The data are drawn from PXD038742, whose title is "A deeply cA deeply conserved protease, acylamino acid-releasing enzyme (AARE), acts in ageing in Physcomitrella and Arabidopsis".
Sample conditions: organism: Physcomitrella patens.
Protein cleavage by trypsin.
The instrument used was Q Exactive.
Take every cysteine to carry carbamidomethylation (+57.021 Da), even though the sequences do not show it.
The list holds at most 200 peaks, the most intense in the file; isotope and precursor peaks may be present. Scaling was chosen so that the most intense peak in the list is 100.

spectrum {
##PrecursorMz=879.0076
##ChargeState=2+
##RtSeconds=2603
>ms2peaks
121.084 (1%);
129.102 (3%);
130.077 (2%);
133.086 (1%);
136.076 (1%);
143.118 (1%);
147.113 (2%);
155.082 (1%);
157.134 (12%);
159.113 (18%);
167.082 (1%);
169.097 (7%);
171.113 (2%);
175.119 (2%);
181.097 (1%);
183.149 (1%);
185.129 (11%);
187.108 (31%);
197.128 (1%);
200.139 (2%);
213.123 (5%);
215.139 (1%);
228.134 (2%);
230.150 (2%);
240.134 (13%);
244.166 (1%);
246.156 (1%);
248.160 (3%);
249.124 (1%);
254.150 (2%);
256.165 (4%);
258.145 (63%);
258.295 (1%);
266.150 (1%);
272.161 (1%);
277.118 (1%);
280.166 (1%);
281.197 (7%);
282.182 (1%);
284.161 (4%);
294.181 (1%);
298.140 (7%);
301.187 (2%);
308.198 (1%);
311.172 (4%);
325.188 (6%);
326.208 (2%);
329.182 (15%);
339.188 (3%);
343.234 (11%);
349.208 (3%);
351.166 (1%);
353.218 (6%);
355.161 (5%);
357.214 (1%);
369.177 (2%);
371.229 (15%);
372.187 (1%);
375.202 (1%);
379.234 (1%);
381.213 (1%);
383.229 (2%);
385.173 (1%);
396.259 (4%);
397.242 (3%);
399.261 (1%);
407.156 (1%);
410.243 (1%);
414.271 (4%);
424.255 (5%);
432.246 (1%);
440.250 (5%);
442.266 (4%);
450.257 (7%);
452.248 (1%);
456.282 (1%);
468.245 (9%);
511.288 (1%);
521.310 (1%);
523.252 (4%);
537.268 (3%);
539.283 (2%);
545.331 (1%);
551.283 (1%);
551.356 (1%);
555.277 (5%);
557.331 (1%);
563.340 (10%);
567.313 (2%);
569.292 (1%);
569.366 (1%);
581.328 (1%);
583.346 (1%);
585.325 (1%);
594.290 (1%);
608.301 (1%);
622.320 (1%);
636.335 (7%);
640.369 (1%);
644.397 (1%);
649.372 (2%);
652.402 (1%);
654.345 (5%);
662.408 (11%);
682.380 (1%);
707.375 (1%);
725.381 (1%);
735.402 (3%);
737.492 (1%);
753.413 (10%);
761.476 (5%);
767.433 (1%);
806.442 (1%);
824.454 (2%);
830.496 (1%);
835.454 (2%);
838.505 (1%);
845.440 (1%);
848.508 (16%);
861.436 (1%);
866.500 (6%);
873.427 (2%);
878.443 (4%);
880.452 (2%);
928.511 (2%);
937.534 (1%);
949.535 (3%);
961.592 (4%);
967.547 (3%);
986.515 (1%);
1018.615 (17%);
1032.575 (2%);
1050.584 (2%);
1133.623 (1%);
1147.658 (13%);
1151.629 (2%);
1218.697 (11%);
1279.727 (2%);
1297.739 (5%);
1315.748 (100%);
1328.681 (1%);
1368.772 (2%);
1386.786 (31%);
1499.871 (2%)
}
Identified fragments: y1 +K (147.11), y2 +T (248.16), y3 +T (349.21), y4 +T (450.26), y5 +L (563.34), y6 +V (662.41), y7 +V (761.48), y8 +S (848.51), y9 +L (961.59), y10 +G (1018.62), y11 +E (1147.66), y12 +A (1218.70), y13 +P (1315.75), y14 +A (1386.79), y15 +I (1499.87), b2 +SV (187.11), b3 +A (258.15), b4 +I (371.23), b5 +A (442.27), y1-H2O (129.10), y4-H2O (432.25), y5-H2O (545.33), y6-H2O (644.40), y8-H2O (830.50), y13-H2O (1297.74), y13-H2O(2+) (649.37), y14-H2O (1368.77), b2-H2O (169.10), b3-H2O (240.13), b4-H2O (353.22), b5-H2O (424.26), b6-H2O (521.31), a2 (159.11), a3 (230.15), a4 (343.23), a5 (414.27), int. VA-CO (143.12), int. AI-CO (157.13), int. VA (171.11), int. AI (185.13), int. LT-H2O (197.13), int. LT (215.14), int. AIA (256.17), int. IAP (282.18), int. PAE (298.14), int. PAEG (355.16), int. GLSV (357.21), int. APAE (369.18), int. LSVV (399.26), int. PAEGL (468.25), int. PAEGLS (555.28)
Ranked matches:
  SVAIAPAEGLSVVLTTTK: 99%
Chemical formula: C78H137N19O26
Calculated mass: 1755.9982 Da
Mass error: +1.4 ppm
Matched intensity: 73%
Cleavages seen: 16 of 17
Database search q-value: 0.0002
Neutral mass: 1756.001 Da
Order not shown by the fragments: S1-V2